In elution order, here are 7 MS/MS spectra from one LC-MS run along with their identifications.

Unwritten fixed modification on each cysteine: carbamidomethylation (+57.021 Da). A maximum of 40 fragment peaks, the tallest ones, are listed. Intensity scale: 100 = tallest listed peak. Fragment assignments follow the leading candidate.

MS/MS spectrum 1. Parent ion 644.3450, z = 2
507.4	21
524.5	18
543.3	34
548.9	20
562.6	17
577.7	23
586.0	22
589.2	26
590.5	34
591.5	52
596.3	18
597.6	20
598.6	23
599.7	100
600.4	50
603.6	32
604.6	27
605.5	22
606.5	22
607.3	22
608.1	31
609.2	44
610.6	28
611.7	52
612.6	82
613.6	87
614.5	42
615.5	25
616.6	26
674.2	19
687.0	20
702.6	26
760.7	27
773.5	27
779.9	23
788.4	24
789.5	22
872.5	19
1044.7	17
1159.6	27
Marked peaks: 674.2 y6; 773.5 y7; 872.5 y8; 1159.6 y11; 1044.7 b10; 596.3 b6-H2O
Assignment: KSEAVVTEEAPK
Match probability: 0.90
Theoretical neutral mass: 1286.6718 Da
Backbone bonds with an ion: 5 of 11
Residues whose order the peaks leave open: S2-A4, T7-A10, P11-K12

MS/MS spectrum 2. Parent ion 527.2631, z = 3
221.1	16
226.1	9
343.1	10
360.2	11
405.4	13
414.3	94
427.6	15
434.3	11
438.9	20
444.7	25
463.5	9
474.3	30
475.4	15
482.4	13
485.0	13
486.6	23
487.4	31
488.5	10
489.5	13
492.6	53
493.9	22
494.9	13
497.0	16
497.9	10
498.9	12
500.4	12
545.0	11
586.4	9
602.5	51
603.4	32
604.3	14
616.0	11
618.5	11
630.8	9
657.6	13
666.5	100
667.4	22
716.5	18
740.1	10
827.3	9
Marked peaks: 360.2 y3; 474.3 y4; 716.5 y6; 487.4 y8²⁺; 602.5 y10²⁺; 666.5 y11²⁺; 740.1 y12²⁺; 493.9 y12³⁺; 489.5 b8²⁺; 545.0 y9²⁺ or b9-H2O²⁺
Assignment: TFKDDKELENGQR
Match probability: 0.99
Theoretical neutral mass: 1578.7638 Da
Backbone bonds with an ion: 8 of 12
Residues whose order the peaks leave open: K6-E7, G11-R13

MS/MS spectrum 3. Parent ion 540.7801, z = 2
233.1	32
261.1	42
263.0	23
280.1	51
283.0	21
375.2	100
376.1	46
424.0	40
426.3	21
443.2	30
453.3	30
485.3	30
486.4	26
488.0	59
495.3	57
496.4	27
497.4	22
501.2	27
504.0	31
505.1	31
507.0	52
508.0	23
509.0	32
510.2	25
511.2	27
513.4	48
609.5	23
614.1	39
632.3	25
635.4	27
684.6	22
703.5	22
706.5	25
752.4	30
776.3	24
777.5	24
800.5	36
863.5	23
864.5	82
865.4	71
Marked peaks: 777.5 y7; 233.1 b2; 635.4 b6; 375.2 y3 or b4; 706.5 y6 or b7
Assignment: TMAAIFAAER
Match probability: 0.90
Theoretical neutral mass: 1079.5434 Da
Backbone bonds with an ion: 3 of 9
Protein: Putative RRM-containing protein (BPL4, Q8L9M9)
Residues: 198-207
Residues whose order the peaks leave open: T1-M2, A4-F6, A7-R10

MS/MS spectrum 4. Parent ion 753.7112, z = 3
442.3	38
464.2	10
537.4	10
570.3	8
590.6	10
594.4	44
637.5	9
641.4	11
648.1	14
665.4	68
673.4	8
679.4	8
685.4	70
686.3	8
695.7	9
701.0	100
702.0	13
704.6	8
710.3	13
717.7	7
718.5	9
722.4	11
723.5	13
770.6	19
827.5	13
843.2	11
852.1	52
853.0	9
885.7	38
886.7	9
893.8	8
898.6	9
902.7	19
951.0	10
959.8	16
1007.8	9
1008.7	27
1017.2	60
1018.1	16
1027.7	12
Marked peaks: 641.4 y5; 570.3 y10²⁺; 685.4 y13²⁺; 770.6 y15²⁺; 852.1 y16²⁺; 902.7 y17²⁺; 1017.2 y19²⁺; 722.4 y6-H2O; 959.8 y18²⁺ or b18²⁺
Assignment: ILDNTYGNGTANTALVYHHGK
Match probability: 0.90
Theoretical neutral mass: 2258.1080 Da
Backbone bonds with an ion: 7 of 20
Residues whose order the peaks leave open: D3-N4, G7-N8, G9-A11, N12-V16, Y17-K21

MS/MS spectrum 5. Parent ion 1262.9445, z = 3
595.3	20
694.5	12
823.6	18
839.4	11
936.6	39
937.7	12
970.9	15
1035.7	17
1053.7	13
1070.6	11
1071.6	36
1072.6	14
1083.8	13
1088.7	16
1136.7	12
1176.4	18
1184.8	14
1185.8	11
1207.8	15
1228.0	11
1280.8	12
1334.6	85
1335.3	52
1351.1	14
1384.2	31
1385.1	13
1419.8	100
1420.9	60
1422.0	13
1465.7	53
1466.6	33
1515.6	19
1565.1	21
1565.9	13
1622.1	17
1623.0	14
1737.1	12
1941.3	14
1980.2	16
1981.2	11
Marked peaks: 595.3 y5; 694.5 y6; 823.6 y7; 936.6 y8; 1035.7 y9; 1136.7 y10; 1207.8 y11; 1419.8 y13; 1565.1 y29²⁺; 1737.1 y33²⁺; 1088.7 b11; 1083.8 b21²⁺; 1184.8 b23²⁺; 1070.6 b11-H2O; 1071.6 b11-NH3; 1465.7 b15-NH3; 1622.1 y15 or y30²⁺; 937.7 y8+i; 1072.6 b11-NH3+i; 1420.9 y13+i; 1466.6 b15-NH3+i
Assignment: QEGSAADSDKVPTPVVIIDQDSDPDATVLEVTFGDR
Match probability: 0.90
Theoretical neutral mass: 3785.8119 Da
Backbone bonds with an ion: 12 of 35
Protein: ACT domain-containing protein ACR11 (ACR11, Q9FZ47)
Residues: 71-106
Residues whose order the peaks leave open: Q1-G3, S4-D7, S8-V11, P12-D21, S22-D23, P24-D25, T32-R36

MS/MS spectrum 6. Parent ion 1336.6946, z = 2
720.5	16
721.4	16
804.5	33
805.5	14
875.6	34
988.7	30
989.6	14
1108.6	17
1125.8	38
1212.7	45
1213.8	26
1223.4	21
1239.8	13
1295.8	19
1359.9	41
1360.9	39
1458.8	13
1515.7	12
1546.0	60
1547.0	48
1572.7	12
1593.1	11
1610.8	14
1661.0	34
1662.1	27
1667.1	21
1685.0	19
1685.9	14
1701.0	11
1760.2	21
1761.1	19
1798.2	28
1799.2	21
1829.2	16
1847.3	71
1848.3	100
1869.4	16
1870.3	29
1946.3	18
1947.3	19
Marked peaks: 804.5 y6; 875.6 y7; 988.7 y8; 1125.8 y9; 1212.7 y10; 1359.9 y11; 1458.8 y12; 1546.0 y13; 1661.0 y14; 1760.2 y15; 1847.3 y16; 1946.3 y17; 1223.4 y22²⁺; 1685.0 b16; 1798.2 b17; 1869.4 b18; 1829.2 y16-H2O; 1295.8 b13-H2O; 1667.1 b16-H2O; 805.5 y6+i; 989.6 y8+i; 1213.8 y10+i; 1360.9 y11+i; 1547.0 y13+i; 1662.1 y14+i; 1685.9 b16+i; 1761.1 y15+i; 1799.2 b17+i; 1848.3 y16+i; 1947.3 y17+i
Assignment: LNTEVLGVSVDSVFSHLAWVQTDR
Match probability: 0.99
Theoretical neutral mass: 2671.3606 Da
Backbone bonds with an ion: 13 of 23
Residues whose order the peaks leave open: L1-N2, T3-G7, W19-R24

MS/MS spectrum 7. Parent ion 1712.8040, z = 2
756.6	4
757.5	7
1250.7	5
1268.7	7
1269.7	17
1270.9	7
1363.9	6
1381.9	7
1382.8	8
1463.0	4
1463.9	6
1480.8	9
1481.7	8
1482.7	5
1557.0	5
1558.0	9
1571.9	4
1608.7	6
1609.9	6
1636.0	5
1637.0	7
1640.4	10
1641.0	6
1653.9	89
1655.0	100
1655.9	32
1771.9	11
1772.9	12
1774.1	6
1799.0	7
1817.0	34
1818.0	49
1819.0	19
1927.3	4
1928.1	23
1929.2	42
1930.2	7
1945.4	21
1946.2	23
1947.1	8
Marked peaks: 756.6 y6; 1269.7 y11; 1557.0 y14; 1653.9 y15; 1817.0 y16; 1268.7 b12; 1480.8 b14; 1608.7 b15; 1771.9 b16; 1636.0 y15-H2O; 1637.0 y15-NH3; 1799.0 y16-H2O; 1928.1 y17-NH3; 1250.7 b12-H2O; 1270.9 y11+i; 1481.7 b14+i; 1609.9 b15+i; 1772.9 b16+i
Assignment: DIDYSSGDVCGVLVQYPGTEGEVLDYAEFVK
Match probability: 0.90
Theoretical neutral mass: 3423.5704 Da
Backbone bonds with an ion: 7 of 30
Residues whose order the peaks leave open: D1-V12, L13-V14, G18-E20, G21-D25, Y26-K31

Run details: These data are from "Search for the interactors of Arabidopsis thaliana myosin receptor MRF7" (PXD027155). The sample was sourced from Arabidopsis thaliana. Recorded for this sample: strain: Col-0; material: whole seedlings; genotype: wild type; treatment: GFP-Trap pull-down; time: 2 weeks; medium: half-strength MS agar; extract: GFP-Trap co-immunoprecipitate, in-gel trypsin digest. Cleavage enzyme: trypsin. Note that the data were acquired on LTQ Orbitrap Velos with CID fragmentation. Fragment tolerance: 0.5 m/z.